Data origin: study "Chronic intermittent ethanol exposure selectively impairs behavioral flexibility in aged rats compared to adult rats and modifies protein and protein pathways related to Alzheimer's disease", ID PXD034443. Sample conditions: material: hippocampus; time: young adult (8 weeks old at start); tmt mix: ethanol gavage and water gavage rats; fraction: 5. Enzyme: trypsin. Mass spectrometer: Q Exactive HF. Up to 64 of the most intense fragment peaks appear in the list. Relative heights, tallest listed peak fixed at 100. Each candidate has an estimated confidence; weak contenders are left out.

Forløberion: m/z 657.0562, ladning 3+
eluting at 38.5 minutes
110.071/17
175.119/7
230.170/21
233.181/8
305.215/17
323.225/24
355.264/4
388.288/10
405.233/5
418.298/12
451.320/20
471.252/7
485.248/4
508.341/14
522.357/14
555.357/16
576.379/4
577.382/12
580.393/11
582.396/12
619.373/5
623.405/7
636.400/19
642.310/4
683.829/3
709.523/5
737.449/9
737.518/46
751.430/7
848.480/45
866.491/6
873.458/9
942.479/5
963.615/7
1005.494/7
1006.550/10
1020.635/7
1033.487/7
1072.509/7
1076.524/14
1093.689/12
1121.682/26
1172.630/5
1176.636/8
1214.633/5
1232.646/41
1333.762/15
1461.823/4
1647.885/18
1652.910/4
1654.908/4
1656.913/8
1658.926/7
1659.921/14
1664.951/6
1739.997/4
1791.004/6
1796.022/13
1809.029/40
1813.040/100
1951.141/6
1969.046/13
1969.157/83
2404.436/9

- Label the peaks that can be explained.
  m/z 451.320: y1
m/z 508.341: y2
m/z 636.400: y3
m/z 751.430: y4
m/z 848.480: y5
m/z 1006.550: y7
m/z 1232.646: y9
m/z 737.518: b1
m/z 963.615: b3
m/z 1020.635: b4
m/z 1121.682: b5
m/z 1333.762: b7
m/z 1461.823: b8
m/z 619.373: y3-NH3
m/z 1214.633: y9-H2O
m/z 709.523: a1
m/z 1093.689: a5
m/z 1969.157: p
m/z 305.215: tag ion

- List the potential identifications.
  [TMTpro]-K[TMTpro]PEGTPN[Deamidated]QGK[TMTpro]
Probability: 99%